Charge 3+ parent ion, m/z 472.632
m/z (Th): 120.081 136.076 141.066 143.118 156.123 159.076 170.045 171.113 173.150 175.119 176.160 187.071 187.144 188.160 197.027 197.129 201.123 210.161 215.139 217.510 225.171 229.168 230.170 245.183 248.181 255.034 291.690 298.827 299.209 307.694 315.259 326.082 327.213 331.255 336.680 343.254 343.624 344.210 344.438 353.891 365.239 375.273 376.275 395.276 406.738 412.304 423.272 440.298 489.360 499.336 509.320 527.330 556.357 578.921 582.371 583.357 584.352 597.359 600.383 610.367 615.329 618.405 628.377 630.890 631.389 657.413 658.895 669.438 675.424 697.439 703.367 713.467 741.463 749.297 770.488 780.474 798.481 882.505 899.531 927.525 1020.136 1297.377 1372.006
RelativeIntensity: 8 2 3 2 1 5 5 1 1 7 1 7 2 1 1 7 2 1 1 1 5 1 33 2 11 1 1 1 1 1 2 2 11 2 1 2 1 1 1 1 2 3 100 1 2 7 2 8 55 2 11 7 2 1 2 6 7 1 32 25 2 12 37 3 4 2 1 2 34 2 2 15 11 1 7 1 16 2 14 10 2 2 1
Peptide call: RLGLSTLGELK(+229.16), 99%
Matched intensity: 80% | Cleavages seen: 8 of 10 | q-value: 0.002 | Protein's organism: Homo sapiens | Neutral mass: 1414.874 Da
Ions assigned:
ion	m/z
y1	376.275
y2	489.360
y2++	245.183
y3	618.405
y4	675.424
b3	327.213
b4	440.298
b5	527.330
b6	628.377
b7	741.463
b8	798.481
b9	927.525
y4-H2O	657.413
b4-NH3	423.272
b5-H2O	509.320
b6-H2O	610.367
b8-H2O	780.474
a4	412.304
a5	499.336
a6	600.383
a7	713.467
a8	770.488
a9	899.531
internal LG-CO	143.118
internal GE-CO	159.076
internal LG	171.113
internal GE	187.071
internal TL-CO	187.144
internal TL-H2O	197.129
internal LS	201.123
internal TL	215.139
intact tag	230.170

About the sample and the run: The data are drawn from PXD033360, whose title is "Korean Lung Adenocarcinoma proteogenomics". organism=Homo sapiens. Protease for the digest: trypsin. The peptide ions were fragmented by HCD; the mass spectrometer was Q Exactive.